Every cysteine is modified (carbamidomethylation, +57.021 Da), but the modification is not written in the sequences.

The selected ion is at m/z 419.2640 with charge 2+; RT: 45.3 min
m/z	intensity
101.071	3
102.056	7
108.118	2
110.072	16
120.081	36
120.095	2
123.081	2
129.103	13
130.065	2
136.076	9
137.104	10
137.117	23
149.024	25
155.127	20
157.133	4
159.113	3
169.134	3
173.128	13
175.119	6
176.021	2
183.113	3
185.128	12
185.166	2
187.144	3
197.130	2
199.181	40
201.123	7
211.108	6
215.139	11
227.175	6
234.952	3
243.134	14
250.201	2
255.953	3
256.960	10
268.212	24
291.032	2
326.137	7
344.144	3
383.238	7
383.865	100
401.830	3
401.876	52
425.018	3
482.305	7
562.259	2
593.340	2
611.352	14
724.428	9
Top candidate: LLEVDLK[+8.0142]
ID confidence: 0.85
Also possible: ILEVDLK[+8.0142] (0.15)
Precursor error: +4.3 ppm
Explained intensity: 31%
Bonds covered: 6 of 6
Neutral mass: 836.513 Da
Stretches of unproven order: none
Fragment assignments (top candidate):
ion	m/z
y1	155.127
y2	268.212
y3	383.238
y4	482.305
y5	611.352
y6	724.428
b2	227.175
y1-H2O	137.117
y2-H2O	250.201
y5-H2O	593.340
a2	199.181
EVD-H2O internal	326.137
EVD internal	344.144
immonium E	102.056

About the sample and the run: Sample conditions: organism: Homo sapiens; hepatitis C virus; strain: Huh7.5; material: cell lysate streptavidin pull-down; extract: biotinylated proteins, streptavidin enrichment, in-gel trypsin digest. Digest: trypsin. MS2 spectra: HCD, acquired on Q Exactive.